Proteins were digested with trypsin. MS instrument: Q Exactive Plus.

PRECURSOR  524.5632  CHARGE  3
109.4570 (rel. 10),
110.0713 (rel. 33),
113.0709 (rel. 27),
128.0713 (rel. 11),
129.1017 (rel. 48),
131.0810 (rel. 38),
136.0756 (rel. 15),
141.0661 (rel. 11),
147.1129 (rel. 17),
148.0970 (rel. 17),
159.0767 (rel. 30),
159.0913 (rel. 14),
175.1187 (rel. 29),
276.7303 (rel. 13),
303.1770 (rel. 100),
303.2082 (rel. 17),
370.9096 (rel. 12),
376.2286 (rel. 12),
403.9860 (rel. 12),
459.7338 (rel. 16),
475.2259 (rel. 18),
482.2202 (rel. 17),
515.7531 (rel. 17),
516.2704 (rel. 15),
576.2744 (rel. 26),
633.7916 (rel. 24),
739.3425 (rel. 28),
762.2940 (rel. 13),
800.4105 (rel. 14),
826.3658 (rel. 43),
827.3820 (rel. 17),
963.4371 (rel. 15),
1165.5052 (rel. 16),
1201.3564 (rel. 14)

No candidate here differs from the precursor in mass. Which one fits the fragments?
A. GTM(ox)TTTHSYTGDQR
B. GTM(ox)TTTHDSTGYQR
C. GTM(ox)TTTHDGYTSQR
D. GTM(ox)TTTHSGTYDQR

The answer is A, GTM(ox)TTTHSYTGDQR. Matches among the b and y ions: 11 for A, 8 for B, 8 for C and 9 for D.

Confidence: 0.99
Peak identities:
m/z 110.07: imm. H
m/z 131.08: a_2
m/z 136.08: imm. Y
m/z 141.07: b_2-18
m/z 159.08: b_2
m/z 175.12: y_1
m/z 303.18: y_2
m/z 475.23: y_4
m/z 482.22: y_8^2
m/z 576.27: y_5
m/z 633.79: y_11^2
m/z 739.34: y_6
m/z 826.37: y_7
m/z 963.44: y_8
m/z 1165.51: y_10